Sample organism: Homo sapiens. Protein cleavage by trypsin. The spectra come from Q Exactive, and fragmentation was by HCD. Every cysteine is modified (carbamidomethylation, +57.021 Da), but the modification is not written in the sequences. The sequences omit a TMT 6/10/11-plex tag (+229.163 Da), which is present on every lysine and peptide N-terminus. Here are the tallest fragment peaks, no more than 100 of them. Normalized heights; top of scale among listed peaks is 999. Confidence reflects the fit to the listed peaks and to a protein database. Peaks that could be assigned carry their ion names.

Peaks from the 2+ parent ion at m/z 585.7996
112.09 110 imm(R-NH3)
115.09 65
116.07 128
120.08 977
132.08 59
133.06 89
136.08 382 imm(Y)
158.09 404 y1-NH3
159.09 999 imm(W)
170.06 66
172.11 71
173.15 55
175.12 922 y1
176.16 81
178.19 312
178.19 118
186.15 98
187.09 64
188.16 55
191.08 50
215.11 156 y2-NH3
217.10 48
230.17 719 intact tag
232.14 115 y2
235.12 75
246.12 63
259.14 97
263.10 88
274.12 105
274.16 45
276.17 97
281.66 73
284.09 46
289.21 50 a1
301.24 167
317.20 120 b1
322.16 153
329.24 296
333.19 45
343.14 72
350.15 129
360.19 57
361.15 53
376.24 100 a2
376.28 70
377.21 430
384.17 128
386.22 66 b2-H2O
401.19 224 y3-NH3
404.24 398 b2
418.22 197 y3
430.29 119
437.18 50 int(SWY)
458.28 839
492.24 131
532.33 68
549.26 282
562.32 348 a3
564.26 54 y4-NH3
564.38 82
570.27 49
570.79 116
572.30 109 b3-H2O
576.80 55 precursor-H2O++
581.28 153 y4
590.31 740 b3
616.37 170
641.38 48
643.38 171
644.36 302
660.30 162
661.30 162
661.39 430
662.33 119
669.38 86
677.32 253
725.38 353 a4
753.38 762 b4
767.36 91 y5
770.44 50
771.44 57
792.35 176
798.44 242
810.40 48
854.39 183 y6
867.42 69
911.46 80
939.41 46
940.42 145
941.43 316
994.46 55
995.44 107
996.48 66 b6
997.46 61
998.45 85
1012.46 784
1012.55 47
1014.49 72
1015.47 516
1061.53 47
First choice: SSWYWGR
Reliability: 99%
Calculated monoisotopic mass: 1169.5821 Da
Mass error: +2.2 ppm
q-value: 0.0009
Precursor neutral mass: 1169.585 Da